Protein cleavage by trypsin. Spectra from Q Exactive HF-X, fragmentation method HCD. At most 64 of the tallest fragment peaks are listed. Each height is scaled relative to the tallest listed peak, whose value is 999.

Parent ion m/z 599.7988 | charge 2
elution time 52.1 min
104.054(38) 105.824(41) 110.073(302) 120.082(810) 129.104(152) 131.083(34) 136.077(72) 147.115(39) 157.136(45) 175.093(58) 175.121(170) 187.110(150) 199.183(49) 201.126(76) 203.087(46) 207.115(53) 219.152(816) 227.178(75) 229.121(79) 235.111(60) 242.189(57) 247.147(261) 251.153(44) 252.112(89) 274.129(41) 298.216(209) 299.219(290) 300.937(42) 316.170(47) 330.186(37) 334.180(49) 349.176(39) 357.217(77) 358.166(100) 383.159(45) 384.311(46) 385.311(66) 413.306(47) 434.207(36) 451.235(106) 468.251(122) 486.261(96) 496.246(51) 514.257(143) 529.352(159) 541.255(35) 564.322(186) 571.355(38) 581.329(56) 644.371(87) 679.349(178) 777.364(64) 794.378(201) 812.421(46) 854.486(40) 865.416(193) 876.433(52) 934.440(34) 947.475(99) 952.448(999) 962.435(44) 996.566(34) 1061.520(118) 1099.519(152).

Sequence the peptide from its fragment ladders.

Neutral precursor mass: 1197.583 Da, from m/z 599.7988 at charge 2+.

y series, read from the C-terminus, starting from water plus a proton (19.018):
y1 175.121: +156.103 = R
y3 451.235: +276.114 = possibly E + F (order not shown)
y4 564.322: +113.087 = L/I
y5 679.349: +115.027 = D
y6 794.378: +115.029 = D
y7 865.416: +71.038 = A
y8 952.448: +87.032 = S
y9 1099.519: +147.071 = F
MH+ minus the last y ion: 99.07 = V

Starting from a proton (1.007), the b series reads from the N-terminus:
b2 247.147: +246.140 = possibly F + V (order not shown)
b3 334.180: +87.033 = S

So far the sequence reads VFSADDL<276.114>R, with masses in place of the unread parts. Any L could be I.

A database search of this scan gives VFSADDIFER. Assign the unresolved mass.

Gap 276.114 -> FE (276.111)
Peptide mass: 1197.567 Da (calculated).

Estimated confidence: near certain, 99%
Explained peaks: 175.121 y1+, 451.235 y3+, 564.322 y4+, 679.349 y5+, 794.378 y6+, 865.416 y7+, 952.448 y8+, 1099.519 y9+, 247.147 b2+, 334.180 b3+, 434.207 y3-NH3+, 934.440 y8-H2O+, 541.255 y9-H2O++, 316.170 b3-H2O+, 219.152 a2+, 201.126 int(DI-CO), 207.115 int(FS-CO), 229.121 int(DI), 235.111 int(FS), 120.082 Imm-F